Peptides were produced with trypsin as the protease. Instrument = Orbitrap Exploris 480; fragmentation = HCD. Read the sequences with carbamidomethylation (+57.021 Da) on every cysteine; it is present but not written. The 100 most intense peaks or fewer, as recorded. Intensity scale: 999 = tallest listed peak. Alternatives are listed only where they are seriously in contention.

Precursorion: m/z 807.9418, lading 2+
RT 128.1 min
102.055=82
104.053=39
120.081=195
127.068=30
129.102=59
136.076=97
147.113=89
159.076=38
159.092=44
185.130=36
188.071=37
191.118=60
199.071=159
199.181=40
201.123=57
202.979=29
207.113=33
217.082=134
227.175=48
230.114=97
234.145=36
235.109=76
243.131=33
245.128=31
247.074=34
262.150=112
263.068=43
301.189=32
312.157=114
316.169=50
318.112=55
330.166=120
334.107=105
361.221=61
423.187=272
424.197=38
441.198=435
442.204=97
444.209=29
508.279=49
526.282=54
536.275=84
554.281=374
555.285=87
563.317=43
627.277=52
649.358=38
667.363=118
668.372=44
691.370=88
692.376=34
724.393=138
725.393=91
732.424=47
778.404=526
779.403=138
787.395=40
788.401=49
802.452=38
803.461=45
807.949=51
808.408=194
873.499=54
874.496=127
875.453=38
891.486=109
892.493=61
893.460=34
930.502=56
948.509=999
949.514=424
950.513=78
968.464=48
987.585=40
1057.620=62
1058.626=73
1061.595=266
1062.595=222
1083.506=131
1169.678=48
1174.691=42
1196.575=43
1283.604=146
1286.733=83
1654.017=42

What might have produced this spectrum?
  (pyro)-QLSELLGLSQTTVSR (confident)

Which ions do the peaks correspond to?
948.509	y9
778.404	y7
441.198	b4
949.514	y9 isotope
554.281	b5
423.187	b4-18
1061.595	y10
1062.595	y10 isotope
199.071	internal SE-18
779.403	y7 isotope
724.393	b7
217.082	internal SE
330.166	internal LSE
667.363	b6
312.157	b3
262.150	y2
891.486	y8
442.204	b4 isotope
725.393	b7 isotope
691.370	y6
555.285	b5 isotope
536.275	b5-18
102.055	immonium E
950.513	y9 2nd isotope
361.221	y3
892.493	y8 isotope
201.123	internal LS
930.502	y9-18
227.175	internal LL
668.372	b6 isotope
563.317	y5
1174.691	y11
199.181	internal LL-28
649.358	b6-18
692.376	y6 isotope
243.131	internal EL
207.113	b2-18
245.128	y2-17
Looks chimeric with: SAAVDLAIAAAETVLAK (2+), giving y1 147.113, b2 159.076, b3 230.114, b5 444.209, y9 873.499, y11 1057.620